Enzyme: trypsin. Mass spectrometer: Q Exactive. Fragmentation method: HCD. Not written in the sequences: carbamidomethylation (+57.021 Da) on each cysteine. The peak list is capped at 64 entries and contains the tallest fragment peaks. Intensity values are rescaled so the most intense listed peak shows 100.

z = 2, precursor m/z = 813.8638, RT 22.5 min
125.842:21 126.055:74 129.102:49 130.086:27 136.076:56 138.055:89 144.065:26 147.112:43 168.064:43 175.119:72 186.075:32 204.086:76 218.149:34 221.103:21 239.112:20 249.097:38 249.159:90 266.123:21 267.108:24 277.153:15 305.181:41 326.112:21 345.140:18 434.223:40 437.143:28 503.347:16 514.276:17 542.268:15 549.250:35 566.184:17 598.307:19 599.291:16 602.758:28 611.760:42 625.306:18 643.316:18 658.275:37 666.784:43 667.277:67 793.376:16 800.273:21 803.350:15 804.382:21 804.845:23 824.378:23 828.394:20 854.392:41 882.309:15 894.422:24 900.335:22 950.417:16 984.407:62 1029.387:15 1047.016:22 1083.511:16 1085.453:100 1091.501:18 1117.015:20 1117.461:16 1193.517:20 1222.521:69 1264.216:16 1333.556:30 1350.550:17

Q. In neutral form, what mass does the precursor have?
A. 1625.713 Da; that is (m/z − 1.00728) times 2.

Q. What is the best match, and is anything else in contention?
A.
* YIQHTCFQDESAK: secure

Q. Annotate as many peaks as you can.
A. 129.102: y(1)-18, 130.086: y(1)-17, 136.076: imm. Y, 147.112: y(1), 218.149: y(2), 221.103: internal-HT-18, 239.112: internal-HT, 249.159: a(2), 266.123: internal-QH, 277.153: b(2), 305.181: y(3), 434.223: y(4), 514.276: a(4), 542.268: b(4), 549.250: y(5), 602.758: y(10)-18^2+, 611.760: y(10)^2+, 625.306: b(5)-18, 643.316: b(5), 666.784: y(11)-18^2+, 667.277: y(11)-17^2+, 803.350: b(6), 804.845: prec-18^2+, 824.378: y(7), 950.417: b(7), 984.407: y(8), 1085.453: y(9), 1193.517: b(9), 1222.521: y(10), 1333.556: y(11)-17, 1350.550: y(11)

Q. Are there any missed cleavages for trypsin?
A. Zero missed sites.

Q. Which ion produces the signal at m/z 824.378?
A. m/z 824.378 is assigned as y(7), that is, the last 7 residues (FQDESAK), charge 1+.

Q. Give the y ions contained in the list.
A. y1, y2, y3, y4, y5, y7, y8, y9, y10 and y11.